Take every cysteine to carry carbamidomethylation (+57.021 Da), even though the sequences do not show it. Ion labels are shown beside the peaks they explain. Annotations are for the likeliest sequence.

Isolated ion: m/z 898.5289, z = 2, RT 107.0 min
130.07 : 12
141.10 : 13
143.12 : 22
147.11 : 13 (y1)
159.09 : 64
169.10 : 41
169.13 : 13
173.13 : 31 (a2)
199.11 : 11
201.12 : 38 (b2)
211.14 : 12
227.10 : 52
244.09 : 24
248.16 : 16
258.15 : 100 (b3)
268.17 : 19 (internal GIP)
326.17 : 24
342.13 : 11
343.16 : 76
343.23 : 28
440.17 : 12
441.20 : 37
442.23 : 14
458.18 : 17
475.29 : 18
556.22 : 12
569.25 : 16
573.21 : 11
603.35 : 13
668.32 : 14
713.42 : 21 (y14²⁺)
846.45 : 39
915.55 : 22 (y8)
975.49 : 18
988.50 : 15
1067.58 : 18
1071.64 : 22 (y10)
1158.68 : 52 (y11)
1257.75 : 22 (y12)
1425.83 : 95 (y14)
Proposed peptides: {"SLGIPAVSGVTNLLDLVK": "highly likely, 90%"}
Mods: none; Formula: C81H142N20O25; Share of listed intensity explained: 39%; Cleavages seen: 8 of 17; Residues the ladder does not order: S1-L2, P5-A6, G9-V10, T11-V17
Further peaks fit a co-eluting peptide: YPIISIEDGLAEDDWEGWQNLTK, 3+, precursor 898.09. Ions: y2 248.16, y4 475.29, y5 603.35, y7 846.45, y8 975.49, b9 988.50

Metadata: This sample is of Moorella thermoacetica ATCC 39073 origin. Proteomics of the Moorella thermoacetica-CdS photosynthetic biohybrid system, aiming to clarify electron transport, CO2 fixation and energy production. Sample details: strain: ATCC 39073. The proteins underwent trypsin digestion. Instrument used: Orbitrap Fusion Lumos. Fragmentation used: HCD.